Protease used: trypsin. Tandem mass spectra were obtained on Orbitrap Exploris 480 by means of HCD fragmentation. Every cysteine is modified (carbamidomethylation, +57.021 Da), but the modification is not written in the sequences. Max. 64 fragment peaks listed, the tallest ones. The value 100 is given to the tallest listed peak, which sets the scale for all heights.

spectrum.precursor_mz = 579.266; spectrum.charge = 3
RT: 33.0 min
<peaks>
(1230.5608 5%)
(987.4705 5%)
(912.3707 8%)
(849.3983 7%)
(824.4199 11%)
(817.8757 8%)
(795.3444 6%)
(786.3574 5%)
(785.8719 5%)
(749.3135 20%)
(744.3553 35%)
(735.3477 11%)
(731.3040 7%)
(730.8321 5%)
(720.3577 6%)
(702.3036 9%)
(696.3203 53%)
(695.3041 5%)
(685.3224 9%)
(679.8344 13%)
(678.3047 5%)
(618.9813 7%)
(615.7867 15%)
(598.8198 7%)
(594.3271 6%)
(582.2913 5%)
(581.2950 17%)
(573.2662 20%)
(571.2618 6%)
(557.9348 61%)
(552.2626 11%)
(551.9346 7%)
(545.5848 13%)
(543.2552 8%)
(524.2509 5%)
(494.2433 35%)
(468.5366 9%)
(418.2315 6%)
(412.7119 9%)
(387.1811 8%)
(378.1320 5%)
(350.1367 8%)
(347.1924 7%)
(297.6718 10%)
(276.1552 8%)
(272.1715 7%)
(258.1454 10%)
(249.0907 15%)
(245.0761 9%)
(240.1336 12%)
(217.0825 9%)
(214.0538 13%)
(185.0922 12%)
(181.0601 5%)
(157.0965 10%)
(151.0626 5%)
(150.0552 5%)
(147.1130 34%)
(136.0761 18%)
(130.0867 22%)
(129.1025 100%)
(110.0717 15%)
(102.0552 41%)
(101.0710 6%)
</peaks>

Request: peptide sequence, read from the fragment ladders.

Precursor: m/z 579.266; charge: 3+; neutral mass: 1734.776 Da.

y series (read from the C-terminus; start 19.018, water plus a proton):
y1 147.1130: +128.0952 = K
y2 276.1552: +129.0422 = E
y3 347.1924: +71.0372 = A
y4 418.2315: +71.0391 = A
y5 581.2950: +163.0635 = Y
y6 696.3203: +115.0253 = D
y7 824.4199: +128.0996 = K
y8 987.4705: +163.0506 = Y
y ion 1230.5608: +243.0903 = perhaps D + Q, or E + N, or G + W (order unknown)
Spacing between the final y ion and MH+: 505.22 = a gap, left open

Reading from the N-terminal end, the b series starts at a proton (1.007):
b2 249.0907: +248.0834 = perhaps M(+15.99) + T (order unknown)
b3 378.1320: +129.0413 = E
b ion 749.3135: +371.1815 = a gap, left open
b ion 912.3707: +163.0572 = Y

b 378.1320 plus y 1230.5608 differs from the neutral mass plus two protons by 128.10 = K

Reading, N- to C-terminus: <248.0834>EK<243.0903>YKDYAAEK (unresolved stretches are given as masses).

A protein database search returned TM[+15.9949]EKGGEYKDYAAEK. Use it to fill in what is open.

248.0834 = TM[+15.9949] (calculated 248.083)
243.0903 = GGE (calculated 243.086)
Calculated mass 1734.777 Da; observed 1734.776 Da.

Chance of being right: 0.99
Assignments: {"imm. E": 102.0552, "y1-H2O+": 129.1025, "y1-NH3+": 130.0867, "imm. Y": 136.0761, "y1+": 147.1130, "b2-CH4SO+": 185.0922, "b2+": 249.0907, "y2-H2O+": 258.1454, "y2+": 276.1552, "y3+": 347.1924, "a3+": 350.1367, "b3+": 378.1320, "y7++": 412.7119, "y4+": 418.2315, "y8++": 494.2433, "y14+++": 545.5848, "parent-CH4SO+++": 557.9348, "parent-H2O+++": 573.2662, "y5+": 581.2950, "y11++": 615.7867, "y6-H2O+": 678.3047, "y12++": 679.8344, "b12++": 695.3041, "y6+": 696.3203, "b7-H2O+": 731.3040, "y13-H2O++": 735.3477, "y13++": 744.3553, "b7+": 749.3135, "y14-CH4SO++": 785.8719, "b14++": 795.3444, "y14++": 817.8757, "y7+": 824.4199, "b8+": 912.3707, "y8+": 987.4705, "y11+": 1230.5608}